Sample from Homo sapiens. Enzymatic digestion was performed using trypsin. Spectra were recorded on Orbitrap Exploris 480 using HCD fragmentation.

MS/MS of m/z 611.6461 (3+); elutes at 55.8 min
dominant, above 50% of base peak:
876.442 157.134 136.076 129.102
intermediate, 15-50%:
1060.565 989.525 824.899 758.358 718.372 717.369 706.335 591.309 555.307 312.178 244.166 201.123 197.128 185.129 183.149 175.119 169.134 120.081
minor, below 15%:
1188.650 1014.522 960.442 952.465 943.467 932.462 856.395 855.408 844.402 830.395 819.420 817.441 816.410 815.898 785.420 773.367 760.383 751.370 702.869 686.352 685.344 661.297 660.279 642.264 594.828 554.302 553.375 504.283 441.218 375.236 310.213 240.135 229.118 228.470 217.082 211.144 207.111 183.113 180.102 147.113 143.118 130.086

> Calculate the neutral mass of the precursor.
1831.916 Da, the result of (m/z minus 1.00728) times 3.

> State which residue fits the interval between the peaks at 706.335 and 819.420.
With a residue mass of 113.084, leucine or isoleucine (L/I) matches the gap of 113.085.

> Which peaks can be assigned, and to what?
175.119 = y1 +R | 375.236 = y3 +SI | 591.309 = y5 +SE | 706.335 = y6 +D | 819.420 = y7 +L | 876.442 = y8 +G | 989.525 = y9 +L | 1060.565 = y10 +A | 1188.650 = y11 +K | 594.828 = y11(2+) | 702.869 = y13(2+) +SE | 760.383 = y14(2+) +D | 824.899 = y15(2+) +E | 185.129 = b2 +AL | 773.367 = b7 | 844.402 = b8 +A | 815.898 = y15-18(2+) | 157.134 = a2 | 816.410 = a8 | 183.113 = int(SI-18) | 201.123 = int(SI) | 217.082 = int(SE) | 229.118 = int(LD)

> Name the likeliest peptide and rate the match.
#1 ALEDSEKALGLDSESIR	99%

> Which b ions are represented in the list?
b2, b7 and b8.